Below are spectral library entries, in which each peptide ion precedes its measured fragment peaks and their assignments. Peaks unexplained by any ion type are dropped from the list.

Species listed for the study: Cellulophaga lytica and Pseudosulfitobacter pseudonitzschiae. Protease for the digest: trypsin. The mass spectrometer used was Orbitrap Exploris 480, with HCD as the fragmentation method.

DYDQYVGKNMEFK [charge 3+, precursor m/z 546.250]
120.081 | 96 "Imm-F"
129.102 | 152 "y1-H2O"
130.086 | 55 "y1-NH3"
136.076 | 357 "Imm-Y"
147.113 | 98 "y1"
244.093 | 295 "int(DQ)"
251.103 | 999 "a2"
279.098 | 71 "b2"
294.182 | 184 "y2"
407.157 | 171 "int(YDQ)"
418.207 | 66 "y7-H2O^2+"
427.216 | 77 "y7^2+"
476.750 | 78 "y8^2+"
558.283 | 99 "y9^2+"
613.307 | 63 "y10-H2O^2+"
613.800 | 153 "y10-NH3^2+"
622.311 | 57 "y10^2+"
679.825 | 294 "y11^2+"
853.425 | 299 "y7"
952.496 | 183 "y8"
1115.555 | 123 "y9"
Match probability: 0.99